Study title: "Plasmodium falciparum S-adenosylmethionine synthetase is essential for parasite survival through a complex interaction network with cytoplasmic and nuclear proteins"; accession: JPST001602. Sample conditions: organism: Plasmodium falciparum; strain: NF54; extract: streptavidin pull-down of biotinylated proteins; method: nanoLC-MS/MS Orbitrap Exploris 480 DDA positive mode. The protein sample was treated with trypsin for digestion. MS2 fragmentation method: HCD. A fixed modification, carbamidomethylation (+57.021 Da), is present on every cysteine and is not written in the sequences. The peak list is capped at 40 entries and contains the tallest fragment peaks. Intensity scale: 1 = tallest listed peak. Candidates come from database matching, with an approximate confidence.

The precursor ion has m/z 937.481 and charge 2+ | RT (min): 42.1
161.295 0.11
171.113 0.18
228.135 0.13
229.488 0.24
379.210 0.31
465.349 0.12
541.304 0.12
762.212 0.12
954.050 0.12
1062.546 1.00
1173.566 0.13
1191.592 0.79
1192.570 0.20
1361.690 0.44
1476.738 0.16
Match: GLLNDGIEPNMIIDGFR
ID confidence: 0.90
Mods: none
Theoretical neutral mass: 1872.9404 Da
Bonds covered: 6 of 16
Measured neutral mass: 1872.947 Da
Order not shown by the fragments: G1-L2, L3-N4, G6-I7, P9-D14, G15-R17
Fragment annotation:
171.113 → b(2)
228.135 → int. LN
379.210 → y(3)
1062.546 → y(9)
1173.566 → y(10)-18
1191.592 → y(10)
1361.690 → y(12)
1476.738 → y(13)